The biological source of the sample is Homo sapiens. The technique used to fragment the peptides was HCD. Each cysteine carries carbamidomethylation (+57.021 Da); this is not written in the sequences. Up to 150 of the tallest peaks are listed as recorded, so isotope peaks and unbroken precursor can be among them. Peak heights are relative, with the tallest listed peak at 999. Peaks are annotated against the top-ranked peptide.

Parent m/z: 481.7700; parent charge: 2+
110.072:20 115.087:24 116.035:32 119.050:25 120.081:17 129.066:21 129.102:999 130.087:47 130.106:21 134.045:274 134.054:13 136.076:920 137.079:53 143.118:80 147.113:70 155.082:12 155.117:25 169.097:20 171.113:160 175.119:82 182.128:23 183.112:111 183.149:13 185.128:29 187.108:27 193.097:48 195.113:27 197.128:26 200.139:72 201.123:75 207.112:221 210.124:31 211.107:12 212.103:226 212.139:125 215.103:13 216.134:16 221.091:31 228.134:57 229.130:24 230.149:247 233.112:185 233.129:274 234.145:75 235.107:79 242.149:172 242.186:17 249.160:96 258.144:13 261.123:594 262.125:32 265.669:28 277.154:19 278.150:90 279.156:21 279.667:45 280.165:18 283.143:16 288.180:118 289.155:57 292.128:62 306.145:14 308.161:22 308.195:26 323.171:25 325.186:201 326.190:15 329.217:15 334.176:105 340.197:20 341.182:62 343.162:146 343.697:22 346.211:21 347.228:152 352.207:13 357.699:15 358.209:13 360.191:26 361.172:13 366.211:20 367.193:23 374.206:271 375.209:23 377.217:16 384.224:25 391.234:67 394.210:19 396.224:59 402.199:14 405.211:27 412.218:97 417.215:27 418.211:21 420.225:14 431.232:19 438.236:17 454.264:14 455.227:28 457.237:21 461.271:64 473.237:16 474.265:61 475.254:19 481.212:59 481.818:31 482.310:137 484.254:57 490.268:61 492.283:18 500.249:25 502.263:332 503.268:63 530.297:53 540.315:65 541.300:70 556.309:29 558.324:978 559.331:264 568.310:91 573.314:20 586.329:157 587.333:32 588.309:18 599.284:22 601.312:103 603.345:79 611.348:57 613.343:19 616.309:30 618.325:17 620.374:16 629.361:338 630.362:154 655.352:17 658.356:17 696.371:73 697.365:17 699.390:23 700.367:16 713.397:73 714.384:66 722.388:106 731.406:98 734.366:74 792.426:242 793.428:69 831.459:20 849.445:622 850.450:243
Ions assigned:
ion	m/z
y1-H2O	129.102
y5	558.324
imm(Y)	136.076
y8	849.445
y6	629.361
b5	502.263
y5 M+1	559.331
y8 M+1	850.450
y7	792.426
int(PNL)	325.186
b2	171.113
y6 M+1	630.362
y3	347.228
b3	334.176
int(PNLS)	412.218
a2	143.118
y2	234.145
y1	147.113
y5-NH3	541.300
y7 M+1	793.428
y5-H2O	540.315
y4	461.271
b5 M+1	503.268
int(GYA)	292.128
int(APNL)	396.224
y6-H2O	611.348
b5-H2O	484.254
imm(Y) M+1	137.079
y1-NH3	130.087
y5^2+	279.667
b6	616.309
b4	405.211
b6-NH3	599.284
y1-H2O M+1	130.106
int(APN)	283.143
a4	377.217
y2-H2O	216.134
y3-H2O	329.217
int(PNL) M+1	326.190
Candidates:
1) IGYAPNLSK [99%]
Mods: none
Calculated mass: 961.5233 Da
Error: +2.2 ppm
Intensity explained: 51%
Backbone bonds with an ion: 8 of 8
Taxon: Homo sapiens
Stretches of unproven order: none